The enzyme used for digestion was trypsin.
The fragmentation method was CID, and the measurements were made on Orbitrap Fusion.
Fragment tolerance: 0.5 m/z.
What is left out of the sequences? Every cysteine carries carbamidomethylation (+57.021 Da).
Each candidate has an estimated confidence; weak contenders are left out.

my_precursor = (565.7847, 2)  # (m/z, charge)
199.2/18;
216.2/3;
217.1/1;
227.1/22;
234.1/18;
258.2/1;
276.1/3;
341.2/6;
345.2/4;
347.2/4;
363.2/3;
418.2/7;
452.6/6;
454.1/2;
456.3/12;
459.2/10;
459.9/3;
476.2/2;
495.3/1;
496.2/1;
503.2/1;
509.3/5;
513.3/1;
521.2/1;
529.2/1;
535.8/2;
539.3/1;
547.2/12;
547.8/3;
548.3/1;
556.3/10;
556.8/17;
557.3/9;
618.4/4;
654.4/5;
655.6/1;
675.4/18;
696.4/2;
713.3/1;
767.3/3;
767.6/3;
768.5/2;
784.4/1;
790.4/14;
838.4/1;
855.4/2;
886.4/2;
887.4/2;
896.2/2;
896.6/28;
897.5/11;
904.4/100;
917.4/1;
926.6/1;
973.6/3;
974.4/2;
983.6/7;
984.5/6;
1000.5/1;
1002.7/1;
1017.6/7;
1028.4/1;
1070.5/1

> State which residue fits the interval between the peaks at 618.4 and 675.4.
Measured gap 57.0 versus residue mass 57.0: a match to glycine (G).

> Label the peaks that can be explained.
a2 at 199.2, b2 at 227.1, y2 at 276.1, b3 at 341.2, y3 at 347.2, y4 at 418.2, y9²⁺ at 452.6, b4 at 456.3, y10²⁺ at 509.3, b5 at 513.3, y5 at 547.2, a6 at 556.3, p-H2O²⁺ at 556.8, y6 at 618.4, y7 at 675.4, b8 at 784.4, y8 at 790.4, b9 at 855.4, y9 at 904.4, b10 at 984.5, y10 at 1017.6

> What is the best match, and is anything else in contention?
ILNDGAEAAEK
Reliability: 0.99
Also possible: -